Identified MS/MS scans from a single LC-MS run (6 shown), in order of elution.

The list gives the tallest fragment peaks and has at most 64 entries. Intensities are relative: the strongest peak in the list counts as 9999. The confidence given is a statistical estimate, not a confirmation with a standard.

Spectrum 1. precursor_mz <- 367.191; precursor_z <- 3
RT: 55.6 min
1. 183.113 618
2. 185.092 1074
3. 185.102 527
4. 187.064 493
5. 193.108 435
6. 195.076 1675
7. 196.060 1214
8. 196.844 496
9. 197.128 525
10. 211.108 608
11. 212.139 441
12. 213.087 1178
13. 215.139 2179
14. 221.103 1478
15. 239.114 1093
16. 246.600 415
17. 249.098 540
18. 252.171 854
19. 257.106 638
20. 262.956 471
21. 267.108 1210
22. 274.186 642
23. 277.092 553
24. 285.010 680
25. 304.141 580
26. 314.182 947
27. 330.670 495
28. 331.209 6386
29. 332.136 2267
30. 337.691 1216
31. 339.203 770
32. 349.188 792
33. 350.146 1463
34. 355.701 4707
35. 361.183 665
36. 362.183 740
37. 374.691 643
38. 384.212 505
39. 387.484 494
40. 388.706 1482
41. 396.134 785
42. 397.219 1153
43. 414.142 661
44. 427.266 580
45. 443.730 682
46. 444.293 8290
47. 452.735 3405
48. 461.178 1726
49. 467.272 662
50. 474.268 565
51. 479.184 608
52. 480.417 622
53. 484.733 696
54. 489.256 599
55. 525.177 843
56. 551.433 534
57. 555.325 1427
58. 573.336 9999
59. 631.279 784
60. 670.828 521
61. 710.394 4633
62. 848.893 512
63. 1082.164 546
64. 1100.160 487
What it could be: {"LEM(ox)HELGVR": "99%"}
Protein match: CRISPR-associated protein, CT1975 family (CT1975, Q8KB23); Order not fixed by the main ion series: L1-M3, V8-R9
Peak annotations: 274.186 [y2]; 331.209 [y3]; 444.293 [y4]; 573.336 [y5]; 710.394 [y6]; 355.701 [y6²⁺]; 314.182 [y3-NH3]; 427.266 [y4-NH3]; 555.325 [y5-H2O]; 484.733 [y8-H2O²⁺]; 215.139 [a2]; 361.183 [precursor-H2O³⁺]; 239.114 [int(HE-CO)]; 249.098 [int(HE-H2O)]; 267.108 [int(HE)]; 396.134 [int(EM(ox)H-H2O)]; 414.142 [int(EM(ox)H)]

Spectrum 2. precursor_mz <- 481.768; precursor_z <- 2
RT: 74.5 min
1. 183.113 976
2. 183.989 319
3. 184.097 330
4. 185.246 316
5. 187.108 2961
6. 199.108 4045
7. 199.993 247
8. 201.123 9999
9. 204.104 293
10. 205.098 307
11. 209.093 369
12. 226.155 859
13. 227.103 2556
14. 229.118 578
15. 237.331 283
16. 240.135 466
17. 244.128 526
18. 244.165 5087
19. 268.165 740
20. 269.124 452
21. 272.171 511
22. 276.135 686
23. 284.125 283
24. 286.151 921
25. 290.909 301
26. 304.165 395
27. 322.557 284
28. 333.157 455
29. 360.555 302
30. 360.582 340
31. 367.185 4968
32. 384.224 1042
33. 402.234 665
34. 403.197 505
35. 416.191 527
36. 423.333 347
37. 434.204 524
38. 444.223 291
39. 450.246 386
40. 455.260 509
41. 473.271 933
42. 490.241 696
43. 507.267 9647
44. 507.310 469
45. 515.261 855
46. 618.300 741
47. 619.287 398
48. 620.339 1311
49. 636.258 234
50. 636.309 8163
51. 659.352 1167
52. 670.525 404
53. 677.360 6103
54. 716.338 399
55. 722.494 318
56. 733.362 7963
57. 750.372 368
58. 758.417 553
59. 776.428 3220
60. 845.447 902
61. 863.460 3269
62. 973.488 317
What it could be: {"VSVGFAGTPK": "99%"}
Protein match: Adenylate cyclase (CT1059, Q8KDJ1); Order not fixed by the main ion series: G7-T8, P9-K10
Peak annotations: 244.165 [y2]; 402.234 [y4]; 473.271 [y5]; 620.339 [y6]; 677.360 [y7]; 776.428 [y8]; 863.460 [y9]; 187.108 [b2]; 226.155 [y2-H2O]; 384.224 [y4-H2O]; 455.260 [y5-H2O]; 659.352 [y7-H2O]; 758.417 [y8-H2O]; 845.447 [y9-H2O]; 268.165 [b3-H2O]; 244.128 [int(SVG)]; 276.135 [int(GFA)]; 304.165 [int(VGF)]; 333.157 [int(GFAG)]
Probable second peptide in the scan: DLPEGFQR (2+, m/z 481.24): 229.118 [b2]; 450.246 [y3]; 507.267 [y4]; 636.309 [y5]; 733.362 [y6]

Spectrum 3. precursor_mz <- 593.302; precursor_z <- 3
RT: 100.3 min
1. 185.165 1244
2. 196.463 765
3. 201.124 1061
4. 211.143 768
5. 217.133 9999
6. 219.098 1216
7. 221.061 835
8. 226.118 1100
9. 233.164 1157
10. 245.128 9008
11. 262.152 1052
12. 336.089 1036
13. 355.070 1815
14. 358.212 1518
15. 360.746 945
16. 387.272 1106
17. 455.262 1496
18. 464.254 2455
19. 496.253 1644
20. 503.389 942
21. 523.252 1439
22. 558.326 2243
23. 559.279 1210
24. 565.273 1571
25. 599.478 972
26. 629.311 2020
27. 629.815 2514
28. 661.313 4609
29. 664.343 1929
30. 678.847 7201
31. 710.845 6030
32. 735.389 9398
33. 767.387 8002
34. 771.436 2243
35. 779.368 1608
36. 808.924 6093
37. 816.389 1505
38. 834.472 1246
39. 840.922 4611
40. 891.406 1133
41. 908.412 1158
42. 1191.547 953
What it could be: {"PFIVNTDAERAEM(ox)LR": "90%"}
Protein match: Probable glycine dehydrogenase (decarboxylating) subunit 1 (gcvPA, Q8KC05); Order not fixed by the main ion series: N5-D7, A8-R15
Peak annotations: 496.253 [y8²⁺]; 661.313 [y11²⁺]; 710.845 [y12²⁺]; 767.387 [y13²⁺]; 840.922 [y14²⁺]; 245.128 [b2]; 358.212 [b3]; 464.254 [y8-CH4SO²⁺]; 629.311 [y11-CH4SO²⁺]; 678.847 [y12-CH4SO²⁺]; 735.389 [y13-CH4SO²⁺]; 808.924 [y14-CH4SO²⁺]; 217.133 [a2]; 629.815 [y11-CH4SO²⁺ iso1]

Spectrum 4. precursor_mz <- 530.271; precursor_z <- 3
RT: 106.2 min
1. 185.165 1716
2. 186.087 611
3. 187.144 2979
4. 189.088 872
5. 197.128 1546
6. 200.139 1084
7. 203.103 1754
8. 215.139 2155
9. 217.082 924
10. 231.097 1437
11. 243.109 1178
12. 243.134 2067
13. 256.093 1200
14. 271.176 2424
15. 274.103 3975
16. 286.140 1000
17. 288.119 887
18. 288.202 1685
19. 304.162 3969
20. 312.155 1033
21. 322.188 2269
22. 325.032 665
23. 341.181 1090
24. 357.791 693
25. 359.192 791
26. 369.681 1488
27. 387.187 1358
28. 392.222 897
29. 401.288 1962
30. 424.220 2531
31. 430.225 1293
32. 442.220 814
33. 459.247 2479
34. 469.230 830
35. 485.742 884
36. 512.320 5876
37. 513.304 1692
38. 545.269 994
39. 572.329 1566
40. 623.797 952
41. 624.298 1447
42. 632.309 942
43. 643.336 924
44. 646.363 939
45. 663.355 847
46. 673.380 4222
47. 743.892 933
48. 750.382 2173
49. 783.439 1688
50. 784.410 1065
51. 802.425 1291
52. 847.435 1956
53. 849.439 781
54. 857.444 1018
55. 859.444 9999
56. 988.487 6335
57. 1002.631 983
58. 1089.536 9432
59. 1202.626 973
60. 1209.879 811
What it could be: {"IGDTLTEGETLHFR": "99%"}
Protein match: Peptide chain release factor 3 (prfC, Q8KE72); Order not fixed by the main ion series: I1-D3, F13-R14
Peak annotations: 322.188 [y2]; 459.247 [y3]; 572.329 [y4]; 673.380 [y5]; 802.425 [y6]; 859.444 [y7]; 430.225 [y7²⁺]; 988.487 [y8]; 1089.536 [y9]; 545.269 [y9²⁺]; 1202.626 [y10]; 286.140 [b3]; 387.187 [b4]; 442.220 [y3-NH3]; 784.410 [y6-H2O]; 485.742 [y8-H2O²⁺]; 643.336 [y11-H2O²⁺]; 359.192 [a4]; 187.144 [int(TL-CO)]; 189.088 [int(DT-CO)]; 197.128 [int(TL-H2O)]; 203.103 [int(TE-CO)]; 215.139 [int(TL)]; 217.082 [int(DT)]; 231.097 [int(TE)]; 256.093 [int(GDT-H2O)]; 274.103 [int(GDT)]; 288.119 [int(TEG)]

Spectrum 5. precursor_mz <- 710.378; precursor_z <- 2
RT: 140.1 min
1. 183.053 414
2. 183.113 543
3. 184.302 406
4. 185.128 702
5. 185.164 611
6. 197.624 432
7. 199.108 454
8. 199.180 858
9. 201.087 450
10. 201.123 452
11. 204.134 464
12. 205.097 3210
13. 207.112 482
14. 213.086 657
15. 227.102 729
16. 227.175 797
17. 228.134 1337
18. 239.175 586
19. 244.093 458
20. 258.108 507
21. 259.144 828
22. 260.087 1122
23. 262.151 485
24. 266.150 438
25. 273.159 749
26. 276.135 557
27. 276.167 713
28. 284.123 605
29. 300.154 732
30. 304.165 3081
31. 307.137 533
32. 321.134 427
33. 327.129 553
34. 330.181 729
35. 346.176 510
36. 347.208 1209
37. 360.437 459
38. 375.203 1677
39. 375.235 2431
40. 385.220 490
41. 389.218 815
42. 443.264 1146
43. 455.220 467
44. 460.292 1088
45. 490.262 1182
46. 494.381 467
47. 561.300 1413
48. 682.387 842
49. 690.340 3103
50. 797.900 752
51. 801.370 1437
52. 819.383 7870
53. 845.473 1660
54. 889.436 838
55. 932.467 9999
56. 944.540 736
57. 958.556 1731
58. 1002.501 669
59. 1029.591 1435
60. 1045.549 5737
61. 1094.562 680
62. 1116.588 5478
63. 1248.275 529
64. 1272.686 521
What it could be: {"FGVALIEEADLSR": "99%"}
Protein match: Light-independent protochlorophyllide reductase subunit N (bchN, Q9F716); Order not fixed by the main ion series: S12-R13
Peak annotations: 262.151 [y2]; 375.235 [y3]; 490.262 [y4]; 561.300 [y5]; 690.340 [y6]; 819.383 [y7]; 932.467 [y8]; 1045.549 [y9]; 1116.588 [y10]; 1272.686 [y12]; 205.097 [b2]; 304.165 [b3]; 375.203 [b4]; 801.370 [y7-H2O]; 276.167 [a3]; 347.208 [a4]; 183.113 [int(LS-H2O)]; 185.128 [int(AL)]; 199.180 [int(LI-CO)]; 201.087 [int(EA)]; 201.123 [int(LS)]; 227.175 [int(LI)]; 228.134 [int(GVA)]; 300.154 [int(ADL)]

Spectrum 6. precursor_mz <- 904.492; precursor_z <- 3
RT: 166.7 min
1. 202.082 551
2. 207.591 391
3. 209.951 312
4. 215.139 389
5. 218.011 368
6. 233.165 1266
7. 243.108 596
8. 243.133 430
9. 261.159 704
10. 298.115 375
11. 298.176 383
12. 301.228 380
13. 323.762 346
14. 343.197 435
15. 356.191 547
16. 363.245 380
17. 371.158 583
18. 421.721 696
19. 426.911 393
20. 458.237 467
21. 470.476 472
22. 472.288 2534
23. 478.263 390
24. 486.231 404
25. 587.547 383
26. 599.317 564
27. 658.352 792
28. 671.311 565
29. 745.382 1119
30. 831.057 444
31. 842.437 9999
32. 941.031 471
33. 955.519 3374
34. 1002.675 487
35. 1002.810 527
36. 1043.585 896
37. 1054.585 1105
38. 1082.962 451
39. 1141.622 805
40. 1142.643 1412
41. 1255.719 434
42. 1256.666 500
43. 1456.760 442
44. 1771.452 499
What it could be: {"FLGNAILKDAVLSNNSVLPSGEPVTR": "90%"}
Protein match: Pentapeptide repeat family protein (CT2067, Q8KAT8); Order not fixed by the main ion series: F1-L2, G3-A10, L12-N15, G21-E22, P23-R26
Peak annotations: 472.288 [y4]; 658.352 [y6]; 745.382 [y7]; 842.437 [y8]; 421.721 [y8²⁺]; 955.519 [y9]; 478.263 [y9²⁺]; 1054.585 [y10]; 1141.622 [y11]; 261.159 [b2]; 1043.585 [b10]; 1142.643 [b11]; 486.231 [b5-NH3]; 599.317 [b6-NH3]; 233.165 [a2]; 202.082 [int(SN)]; 243.108 [int(GNA)]; 298.176 [int(LPS)]; 356.191 [int(LGNA)]; 371.158 [int(PSGE)]

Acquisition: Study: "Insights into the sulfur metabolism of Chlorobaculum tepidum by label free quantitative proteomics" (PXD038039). The sample is from Chlorobaculum tepidum TLS. Conditions of this sample: material: whole cell lysate; time: 40 hours post incubation. The sample was digested using trypsin. Ion dissociation was performed by HCD.